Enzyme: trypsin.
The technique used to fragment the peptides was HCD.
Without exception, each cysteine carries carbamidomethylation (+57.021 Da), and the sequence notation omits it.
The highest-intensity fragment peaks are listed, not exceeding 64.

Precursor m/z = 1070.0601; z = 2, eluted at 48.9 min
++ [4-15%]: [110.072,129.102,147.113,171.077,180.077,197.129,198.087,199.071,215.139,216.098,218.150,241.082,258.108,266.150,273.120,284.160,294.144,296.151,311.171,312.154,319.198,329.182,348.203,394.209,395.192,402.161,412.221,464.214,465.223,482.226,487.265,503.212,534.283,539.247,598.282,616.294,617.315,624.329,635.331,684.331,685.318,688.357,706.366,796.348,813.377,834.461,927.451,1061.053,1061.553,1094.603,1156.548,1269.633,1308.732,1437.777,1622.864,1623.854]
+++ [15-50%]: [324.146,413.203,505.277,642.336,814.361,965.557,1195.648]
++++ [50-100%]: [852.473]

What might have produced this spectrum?
QSLTSGQELTEIPIHWTAK
Estimated confidence: 99%

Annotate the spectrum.
147.113 = y1 | 218.150 = y2 | 319.198 = y3 | 505.277 = y4 | 642.336 = y5 | 852.473 = y7 | 965.557 = y8 | 1094.603 = y9 | 1195.648 = y10 | 1308.732 = y11 | 1437.777 = y12 | 1622.864 = y14 | 216.098 = b2 | 329.182 = b3 | 129.102 = y1-H2O | 487.265 = y4-H2O | 624.329 = y5-H2O | 834.461 = y7-H2O | 198.087 = b2-H2O | 199.071 = b2-NH3 | 311.171 = b3-H2O | 312.154 = b3-NH3 | 412.221 = b4-H2O | 413.203 = b4-NH3 | 684.331 = b7-H2O | 685.318 = b7-NH3 | 813.377 = b8-H2O | 814.361 = b8-NH3 | 927.451 = b9-NH3 | 1156.548 = b11-H2O | 1269.633 = b12-H2O | 1061.053 = precursor-H2O(2+) | 1061.553 = precursor-NH3(2+) | 197.129 = LT-H2O internal | 215.139 = LT internal | 258.108 = QE internal | 273.120 = SGQ internal | 296.151 = HW-CO internal | 324.146 = HW internal | 348.203 = PIH internal | 402.161 = SGQE internal | 534.283 = PIHW internal | 635.331 = PIHWT internal | 706.366 = PIHWTA internal | 110.072 = immonium H | 1623.854 = y14+i